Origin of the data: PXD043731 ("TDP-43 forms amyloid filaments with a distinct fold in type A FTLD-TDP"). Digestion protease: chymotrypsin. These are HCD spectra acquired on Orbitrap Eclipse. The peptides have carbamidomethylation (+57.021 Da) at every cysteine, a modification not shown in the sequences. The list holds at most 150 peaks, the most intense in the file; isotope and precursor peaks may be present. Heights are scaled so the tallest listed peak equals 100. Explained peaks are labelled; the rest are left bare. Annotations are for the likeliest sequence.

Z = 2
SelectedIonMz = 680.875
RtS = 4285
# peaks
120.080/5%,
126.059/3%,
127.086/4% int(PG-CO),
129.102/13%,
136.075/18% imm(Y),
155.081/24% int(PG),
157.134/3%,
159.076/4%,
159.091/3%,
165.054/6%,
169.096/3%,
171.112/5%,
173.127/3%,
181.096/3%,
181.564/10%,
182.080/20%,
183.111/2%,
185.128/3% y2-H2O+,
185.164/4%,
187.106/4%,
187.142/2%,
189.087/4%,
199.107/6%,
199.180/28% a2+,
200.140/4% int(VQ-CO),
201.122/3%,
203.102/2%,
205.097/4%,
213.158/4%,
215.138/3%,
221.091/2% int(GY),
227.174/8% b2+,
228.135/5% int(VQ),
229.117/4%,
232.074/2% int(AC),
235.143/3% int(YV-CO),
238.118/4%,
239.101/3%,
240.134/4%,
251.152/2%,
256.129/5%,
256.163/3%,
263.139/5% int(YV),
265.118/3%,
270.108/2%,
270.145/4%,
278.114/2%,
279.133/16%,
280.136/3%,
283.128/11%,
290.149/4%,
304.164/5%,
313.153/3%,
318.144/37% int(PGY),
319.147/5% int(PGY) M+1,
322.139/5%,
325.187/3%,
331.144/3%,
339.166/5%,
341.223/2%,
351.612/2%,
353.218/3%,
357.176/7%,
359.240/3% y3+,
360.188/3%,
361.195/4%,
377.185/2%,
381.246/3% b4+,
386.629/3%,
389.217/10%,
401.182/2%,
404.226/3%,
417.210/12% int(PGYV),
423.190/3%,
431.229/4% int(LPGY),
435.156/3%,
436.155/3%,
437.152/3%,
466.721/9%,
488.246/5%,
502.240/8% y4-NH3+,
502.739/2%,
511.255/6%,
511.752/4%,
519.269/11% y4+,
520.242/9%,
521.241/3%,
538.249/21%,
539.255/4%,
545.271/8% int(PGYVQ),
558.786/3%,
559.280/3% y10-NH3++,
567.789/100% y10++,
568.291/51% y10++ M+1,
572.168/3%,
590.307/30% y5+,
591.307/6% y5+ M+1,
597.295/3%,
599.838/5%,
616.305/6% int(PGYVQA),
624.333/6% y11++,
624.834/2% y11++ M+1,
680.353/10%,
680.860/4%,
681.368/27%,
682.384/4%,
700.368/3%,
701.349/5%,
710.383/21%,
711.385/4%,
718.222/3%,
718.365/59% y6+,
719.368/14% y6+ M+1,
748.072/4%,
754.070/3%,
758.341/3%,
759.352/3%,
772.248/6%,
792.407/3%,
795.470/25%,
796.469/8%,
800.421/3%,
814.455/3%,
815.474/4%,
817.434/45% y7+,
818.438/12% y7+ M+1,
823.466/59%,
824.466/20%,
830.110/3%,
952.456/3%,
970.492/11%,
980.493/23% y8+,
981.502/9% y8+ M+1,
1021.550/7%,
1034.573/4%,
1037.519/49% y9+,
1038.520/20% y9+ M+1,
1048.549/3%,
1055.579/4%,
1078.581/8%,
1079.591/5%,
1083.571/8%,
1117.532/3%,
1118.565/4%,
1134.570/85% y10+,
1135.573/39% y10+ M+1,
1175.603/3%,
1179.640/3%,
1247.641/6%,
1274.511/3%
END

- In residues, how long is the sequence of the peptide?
  The peptide has 12 residues.

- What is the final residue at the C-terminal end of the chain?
  The residue is leucine or isoleucine (L/I).

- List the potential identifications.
  ILPGYVQACRAL
Confidence: 99%

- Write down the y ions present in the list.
  y3, y4, y5, y6, y7, y8, y9, y10 and y11.

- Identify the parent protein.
  Claudin-11 (CLDN11, O75508), residues 73 to 84.